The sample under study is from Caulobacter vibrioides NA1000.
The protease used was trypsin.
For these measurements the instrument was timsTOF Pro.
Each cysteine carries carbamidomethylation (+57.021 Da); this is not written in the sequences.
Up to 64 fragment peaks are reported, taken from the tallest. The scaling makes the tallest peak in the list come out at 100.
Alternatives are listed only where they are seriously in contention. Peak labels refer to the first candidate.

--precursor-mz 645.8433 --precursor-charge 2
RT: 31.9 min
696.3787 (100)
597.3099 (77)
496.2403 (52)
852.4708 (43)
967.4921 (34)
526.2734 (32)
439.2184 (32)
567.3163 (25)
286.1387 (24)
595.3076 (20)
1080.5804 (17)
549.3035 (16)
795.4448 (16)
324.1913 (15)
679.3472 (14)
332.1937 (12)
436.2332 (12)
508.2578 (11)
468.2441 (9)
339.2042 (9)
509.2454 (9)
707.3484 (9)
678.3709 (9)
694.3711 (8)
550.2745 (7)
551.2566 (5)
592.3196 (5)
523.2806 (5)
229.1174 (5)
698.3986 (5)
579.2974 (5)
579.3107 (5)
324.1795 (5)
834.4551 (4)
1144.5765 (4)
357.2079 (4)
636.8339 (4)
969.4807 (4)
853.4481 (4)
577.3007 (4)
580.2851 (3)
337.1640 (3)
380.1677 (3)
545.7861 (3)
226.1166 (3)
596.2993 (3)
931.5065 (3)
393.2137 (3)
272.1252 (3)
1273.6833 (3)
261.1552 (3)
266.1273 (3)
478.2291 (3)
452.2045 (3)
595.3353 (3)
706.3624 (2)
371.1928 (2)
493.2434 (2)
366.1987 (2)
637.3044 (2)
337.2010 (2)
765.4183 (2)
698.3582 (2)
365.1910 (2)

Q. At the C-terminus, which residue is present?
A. Residue: lysine (K).

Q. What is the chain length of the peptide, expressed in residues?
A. 13 residues in total.

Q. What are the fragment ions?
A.
- y2, 261.16
- y3, 332.19
- y5, 526.27
- y6, 597.31
- y7, 696.38
- y8, 795.44
- y9, 852.47
- y10, 967.49
- y11, 1080.58
- b3, 324.19
- b4, 439.22
- b5, 496.24
- b6, 595.31
- b7, 694.37
- b8, 765.42
- b12, 1144.58
- y5-NH3, 509.25
- y6-NH3, 580.29
- y7-NH3, 679.35
- b5-H2O, 478.23
- b6-H2O, 577.30
- a5, 468.24
- a6, 567.32
- parent-H2O^2, 636.83
- internal LD, 229.12
- internal DGV, 272.13
- internal LDG, 286.14
- internal AGHA, 337.16
- internal VAGH, 365.19
- internal DGVV, 371.19
- internal GHAN, 380.17

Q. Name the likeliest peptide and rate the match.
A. [-17.0265]-QVLDGVVAGHANK, probability 0.99

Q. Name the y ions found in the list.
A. y2, y3, y5, y6, y7, y8, y9, y10 and y11.

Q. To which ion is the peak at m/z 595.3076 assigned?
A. m/z 595.3076: b6, the first 6 residues (QVLDGV), charge 1+.

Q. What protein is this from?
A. Two-component response regulator FixJ (fixJ, A0A0H3C6K9), residues 148 to 160.

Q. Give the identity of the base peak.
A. Peak at m/z 696.3787, assigned y7: the last 7 residues (VAGHANK), charge 1+.